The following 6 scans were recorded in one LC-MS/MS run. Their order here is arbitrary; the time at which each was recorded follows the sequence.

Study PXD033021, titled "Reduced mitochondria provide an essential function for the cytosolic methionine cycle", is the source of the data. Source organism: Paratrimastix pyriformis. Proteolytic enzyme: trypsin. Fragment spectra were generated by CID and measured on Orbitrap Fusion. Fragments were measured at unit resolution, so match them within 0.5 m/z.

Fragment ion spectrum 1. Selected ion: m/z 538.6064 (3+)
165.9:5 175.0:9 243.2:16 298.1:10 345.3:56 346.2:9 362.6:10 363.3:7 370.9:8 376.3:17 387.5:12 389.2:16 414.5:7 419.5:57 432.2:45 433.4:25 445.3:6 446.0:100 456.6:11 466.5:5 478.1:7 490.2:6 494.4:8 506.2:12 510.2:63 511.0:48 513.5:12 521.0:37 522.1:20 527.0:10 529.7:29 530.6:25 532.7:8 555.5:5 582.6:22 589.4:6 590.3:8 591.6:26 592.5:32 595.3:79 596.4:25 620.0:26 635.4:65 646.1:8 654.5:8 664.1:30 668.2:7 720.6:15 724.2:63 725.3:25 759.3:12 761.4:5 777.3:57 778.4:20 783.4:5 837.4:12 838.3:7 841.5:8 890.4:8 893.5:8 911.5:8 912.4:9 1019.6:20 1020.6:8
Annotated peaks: y1 +R = 175.0 | y3 +GI = 345.3 | y4 +S = 432.2 | y5 +Y = 595.3 | y5++ = 298.1 | y6 +E = 724.2 | y7 +L = 837.4 | y7++ = 419.5 | b7 = 777.3 | b7++ = 389.2 | b8 +L = 890.4 | b8++ = 446.0 | b9 +E = 1019.6 | b9++ = 510.2 | b11++ +YS = 635.4 | b13++ +GI = 720.6 | b7-H2O = 759.3 | b12++ or b6 = 664.1 | prec-H2O+++ = 532.7 | y5 13C = 596.4 | y6 13C = 725.3 | b7 13C = 778.4 | y7 13C = 838.3 | b9 13C = 1020.6
First choice: TC(cam)TVMALLEYSGIR [99%]
Recorded at 130.6 min

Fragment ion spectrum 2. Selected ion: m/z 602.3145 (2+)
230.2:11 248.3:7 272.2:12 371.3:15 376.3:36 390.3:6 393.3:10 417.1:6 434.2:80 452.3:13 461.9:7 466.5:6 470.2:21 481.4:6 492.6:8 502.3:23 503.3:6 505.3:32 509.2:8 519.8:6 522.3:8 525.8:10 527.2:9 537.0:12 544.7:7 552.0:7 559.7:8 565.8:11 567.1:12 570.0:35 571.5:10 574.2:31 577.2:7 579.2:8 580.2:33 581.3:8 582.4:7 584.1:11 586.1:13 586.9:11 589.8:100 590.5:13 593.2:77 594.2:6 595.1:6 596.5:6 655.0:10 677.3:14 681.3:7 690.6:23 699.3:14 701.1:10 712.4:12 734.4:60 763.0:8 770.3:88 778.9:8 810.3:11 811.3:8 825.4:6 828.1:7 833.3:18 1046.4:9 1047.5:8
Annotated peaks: y4 = 434.2 | y6 +YD = 712.4 | b1 +(tmt)-Y = 393.3 | b4 +VYD = 770.3 | y4-NH3 = 417.1 | prec-H2O++ = 593.2
First choice: (tmt)-YVYDTSAR [90%]
Recorded at 55.7 min

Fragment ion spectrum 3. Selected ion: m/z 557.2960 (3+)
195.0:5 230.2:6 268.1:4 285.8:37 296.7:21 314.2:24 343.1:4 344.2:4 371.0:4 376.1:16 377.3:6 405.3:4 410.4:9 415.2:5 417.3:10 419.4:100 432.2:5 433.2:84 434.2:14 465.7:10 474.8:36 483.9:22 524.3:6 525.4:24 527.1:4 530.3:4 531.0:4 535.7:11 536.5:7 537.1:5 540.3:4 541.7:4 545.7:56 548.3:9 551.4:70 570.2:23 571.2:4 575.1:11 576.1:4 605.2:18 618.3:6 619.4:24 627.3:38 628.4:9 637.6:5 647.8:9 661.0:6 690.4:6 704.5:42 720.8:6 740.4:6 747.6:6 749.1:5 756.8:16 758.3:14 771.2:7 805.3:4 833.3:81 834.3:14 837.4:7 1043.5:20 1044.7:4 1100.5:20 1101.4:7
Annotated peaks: y1 +K(tmt) = 376.1 | y2 +G = 433.2 | y3 +H = 570.2 | y3++ = 285.8 | y4 +G = 627.3 | y4++ = 314.2 | y5 +L = 740.4 | y5++ = 371.0 | y6 +P = 837.4 | y7++ +E = 483.9 | y8++ +E = 548.3 | b1 +(tmt)-N = 344.2 | b3 +AC(cam) = 575.1 | b4 +E = 704.5 | b5 +E = 833.3 | b5++ = 417.3 | b6++ +P = 465.7 | b7 +L = 1043.5 | b8 +G = 1100.5 | b10++ +HG = 647.8 | y7-H2O++ = 474.8 | y6++ or y9+++ = 419.4 | b9++ or y9-H2O++ = 619.4 | y1 13C = 377.3 | y2 13C = 434.2 | y3 13C = 571.2 | b3 13C = 576.1 | b5 13C = 834.3 | b7 13C = 1044.7 | b8 13C = 1101.4
First choice: (tmt)-NAC(cam)EEPLGHGK(tmt) [99%]
Recorded at 46.4 min

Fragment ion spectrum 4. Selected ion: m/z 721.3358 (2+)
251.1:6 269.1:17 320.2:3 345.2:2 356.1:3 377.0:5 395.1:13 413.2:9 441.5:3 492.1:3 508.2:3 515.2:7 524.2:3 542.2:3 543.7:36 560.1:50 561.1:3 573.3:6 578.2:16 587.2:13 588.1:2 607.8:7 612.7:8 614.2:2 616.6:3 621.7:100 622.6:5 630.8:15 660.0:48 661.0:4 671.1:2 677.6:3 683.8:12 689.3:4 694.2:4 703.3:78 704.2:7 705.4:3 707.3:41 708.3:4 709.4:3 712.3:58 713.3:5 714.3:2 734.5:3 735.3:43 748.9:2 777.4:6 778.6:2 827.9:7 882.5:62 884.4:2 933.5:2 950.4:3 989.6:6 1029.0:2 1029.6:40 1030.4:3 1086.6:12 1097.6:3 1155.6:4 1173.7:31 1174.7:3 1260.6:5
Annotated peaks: y2 +SY = 269.1 | y3 +S = 356.1 | y4 +G = 413.2 | y5 +F = 560.1 | y6 +F = 707.3 | y8 +GW = 950.4 | y9 +F = 1097.6 | b1 +(tmt)-D = 345.2 | b4 +FGW = 735.3 | b5 +F = 882.5 | b6 +F = 1029.6 | b7 +G = 1086.6 | b8 +S = 1173.7 | b9 +S = 1260.6 | y2-H2O = 251.1 | y4-H2O = 395.1 | y5-H2O = 542.2 | y6-H2O = 689.3 | b8-H2O = 1155.6 | prec-H2O++ = 712.3 | y5 13C = 561.1 | y6 13C = 708.3 | b6 13C = 1030.4 | b8 13C = 1174.7
First choice: (tmt)-DFGWFFGSSY [99%]
Recorded at 174.8 min

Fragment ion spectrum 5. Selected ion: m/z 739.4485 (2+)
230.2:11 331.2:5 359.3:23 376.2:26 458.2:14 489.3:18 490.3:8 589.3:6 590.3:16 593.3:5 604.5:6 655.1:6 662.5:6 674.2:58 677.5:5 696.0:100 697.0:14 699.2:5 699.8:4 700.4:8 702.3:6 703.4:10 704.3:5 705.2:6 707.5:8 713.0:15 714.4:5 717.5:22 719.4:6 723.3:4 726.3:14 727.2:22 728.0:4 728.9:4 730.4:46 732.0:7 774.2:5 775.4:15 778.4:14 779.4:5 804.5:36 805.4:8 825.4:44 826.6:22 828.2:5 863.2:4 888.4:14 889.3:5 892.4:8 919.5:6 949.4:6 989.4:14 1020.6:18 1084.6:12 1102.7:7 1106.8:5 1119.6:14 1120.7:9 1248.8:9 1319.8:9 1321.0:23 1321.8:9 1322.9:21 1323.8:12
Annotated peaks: y1 +K(tmt) = 376.2 | y2 +I = 489.3 | y3 +T = 590.3 | y4 +L = 703.4 | y5 +T = 804.5 | y6 +D = 919.5 | y7 +T = 1020.6 | y8 +V = 1119.6 | b1 +(tmt)-E = 359.3 | b2 +V = 458.2 | b4 +TD = 674.2 | b5 +T = 775.4 | b6 +L = 888.4 | b7 +T = 989.4 | b8-H2O = 1084.6 | a1 = 331.2 | prec-H2O++ = 730.4 | y2 13C = 490.3 | y4 13C = 704.3 | y5 13C = 805.4 | b6 13C = 889.3 | y8 13C = 1120.7
First choice: (tmt)-EVTDTLTIK(tmt) [99%]
Recorded at 92.4 min

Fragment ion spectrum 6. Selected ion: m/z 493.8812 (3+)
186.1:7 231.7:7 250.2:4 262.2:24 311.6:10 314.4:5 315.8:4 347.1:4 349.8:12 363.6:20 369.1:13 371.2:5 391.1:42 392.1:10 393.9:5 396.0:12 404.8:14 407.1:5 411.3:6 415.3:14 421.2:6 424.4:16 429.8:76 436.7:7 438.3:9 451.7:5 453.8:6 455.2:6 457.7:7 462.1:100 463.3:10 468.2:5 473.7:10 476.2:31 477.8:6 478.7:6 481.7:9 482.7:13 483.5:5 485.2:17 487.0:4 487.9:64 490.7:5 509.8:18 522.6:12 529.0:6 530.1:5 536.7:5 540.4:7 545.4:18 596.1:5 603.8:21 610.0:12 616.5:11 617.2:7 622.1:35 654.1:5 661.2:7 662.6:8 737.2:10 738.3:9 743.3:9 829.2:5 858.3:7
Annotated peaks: y2 +SR = 262.2 | y3 +E = 391.1 | y4 +A = 462.1 | y5 +C(cam) = 622.1 | y5++ = 311.6 | y6 +D = 737.2 | y6++ = 369.1 | y7++ +A = 404.8 | b7 = 743.3 | b8 +D = 858.3 | b8++ = 429.8 | b9++ +C(cam) = 509.8 | b10++ +A = 545.4 | b11++ +E = 610.0 | b7-NH3++ or b7-H2O++ = 363.6 | prec-H2O+++ = 487.9 | y3 13C = 392.1 | y4 13C = 463.3
First choice: YGHTVNADC(cam)AESR [99%]
Recorded at 25.8 min